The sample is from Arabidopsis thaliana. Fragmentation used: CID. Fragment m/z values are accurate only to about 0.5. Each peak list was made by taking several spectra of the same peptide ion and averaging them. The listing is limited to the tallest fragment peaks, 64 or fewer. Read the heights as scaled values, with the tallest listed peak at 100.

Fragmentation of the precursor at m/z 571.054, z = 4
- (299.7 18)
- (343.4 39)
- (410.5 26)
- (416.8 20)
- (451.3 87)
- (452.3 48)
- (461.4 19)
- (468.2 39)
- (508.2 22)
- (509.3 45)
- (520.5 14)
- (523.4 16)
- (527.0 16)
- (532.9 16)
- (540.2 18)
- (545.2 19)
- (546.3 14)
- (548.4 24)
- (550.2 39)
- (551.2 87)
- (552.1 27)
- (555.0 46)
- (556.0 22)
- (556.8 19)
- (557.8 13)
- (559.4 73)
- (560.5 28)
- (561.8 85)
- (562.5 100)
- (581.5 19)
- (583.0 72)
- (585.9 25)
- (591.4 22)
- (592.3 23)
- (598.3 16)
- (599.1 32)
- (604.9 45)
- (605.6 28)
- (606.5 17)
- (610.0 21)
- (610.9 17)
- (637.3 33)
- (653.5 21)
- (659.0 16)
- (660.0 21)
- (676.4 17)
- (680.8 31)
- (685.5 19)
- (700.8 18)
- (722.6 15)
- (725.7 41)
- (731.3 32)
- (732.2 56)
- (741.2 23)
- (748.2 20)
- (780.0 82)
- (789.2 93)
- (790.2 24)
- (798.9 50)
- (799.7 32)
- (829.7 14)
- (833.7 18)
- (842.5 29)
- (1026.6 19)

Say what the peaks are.
y3^2 = 343.4, y4^2 = 416.8, y1 = 451.3, b2 = 509.3, y7^2 or y12^3 = 559.4, b8^2 = 583.0, y2 = 598.3, y8^2 = 637.3, b10^2 = 660.0, y9^2 = 680.8, y3 = 685.5, b11^2 = 725.7, y10^2 = 731.3, y11^2 = 789.2, b12^2 = 798.9, b13^2 = 842.5

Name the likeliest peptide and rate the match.
(+304.21)-FGPVDTSRPGMFSM(+15.99)K(+304.21) [0.99]